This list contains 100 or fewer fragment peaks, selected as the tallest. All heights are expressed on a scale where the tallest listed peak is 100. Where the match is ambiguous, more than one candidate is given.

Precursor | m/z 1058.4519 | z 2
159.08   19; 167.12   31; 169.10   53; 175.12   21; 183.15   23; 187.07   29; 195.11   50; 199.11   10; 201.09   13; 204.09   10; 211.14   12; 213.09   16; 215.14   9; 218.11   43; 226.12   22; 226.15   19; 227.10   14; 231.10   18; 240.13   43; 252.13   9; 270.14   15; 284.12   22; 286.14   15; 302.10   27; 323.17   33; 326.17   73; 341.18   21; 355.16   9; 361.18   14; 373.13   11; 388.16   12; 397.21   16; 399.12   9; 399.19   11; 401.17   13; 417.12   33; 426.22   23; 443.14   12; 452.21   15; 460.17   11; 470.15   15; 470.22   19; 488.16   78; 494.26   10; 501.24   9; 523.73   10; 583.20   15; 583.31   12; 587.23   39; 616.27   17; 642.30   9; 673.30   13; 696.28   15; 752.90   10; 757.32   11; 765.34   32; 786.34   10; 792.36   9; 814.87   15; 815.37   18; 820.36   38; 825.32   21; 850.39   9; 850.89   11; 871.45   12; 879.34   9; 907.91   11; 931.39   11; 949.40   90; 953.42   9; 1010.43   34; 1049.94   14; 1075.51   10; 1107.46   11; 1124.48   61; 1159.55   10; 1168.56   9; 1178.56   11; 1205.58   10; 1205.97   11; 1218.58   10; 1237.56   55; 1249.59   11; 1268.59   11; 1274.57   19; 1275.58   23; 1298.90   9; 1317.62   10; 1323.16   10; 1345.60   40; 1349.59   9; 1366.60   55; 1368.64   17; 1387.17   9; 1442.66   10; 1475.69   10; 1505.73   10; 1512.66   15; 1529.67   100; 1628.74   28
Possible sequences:
1. DADDAVYELNGKELC(+119.00)GER | highly likely, 90%
Precursor error: +0.4 ppm
Bonds covered: 15 of 17
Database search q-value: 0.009
Protein: Serine/arginine-rich splicing factor 6 (SRSF6, Q13247)
Position in protein: 47-64
Neutral mass: 2114.889 Da
Order taken from the database: D1-A2, G16-E17
Matched peaks:
a2 159.08
y1 175.12
b2 187.07
internal DAV 286.14
b3 302.10
y3 361.18
internal ADDA 373.13
b4-H2O 399.12
internal DDAV 401.17
b4 417.12
a5 460.17
b5-H2O 470.15
b5 488.16
y4 583.20
b6 587.23
y5 696.28
y12^2+ 765.34
y13^2+ 814.87
y13^2+ isotope 815.37
y6 825.32
y14^2+ 850.39
y14^2+ isotope 850.89
b8 879.34
y15^2+ 907.91
y7 953.42
y8 1010.43
precursor-NH3^2+ 1049.94
y9-NH3 1107.46
y9 1124.48
y10 1237.56
y11-NH3 1349.59
y11 1366.60
y12 1529.67
y13 1628.74

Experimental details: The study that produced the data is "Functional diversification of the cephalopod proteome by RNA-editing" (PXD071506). Species listed for the study: Homo sapiens and Doryteuthis pealeii. The protease used was trypsin. Mass spectrometer Orbitrap Exploris 480, fragmentation HCD.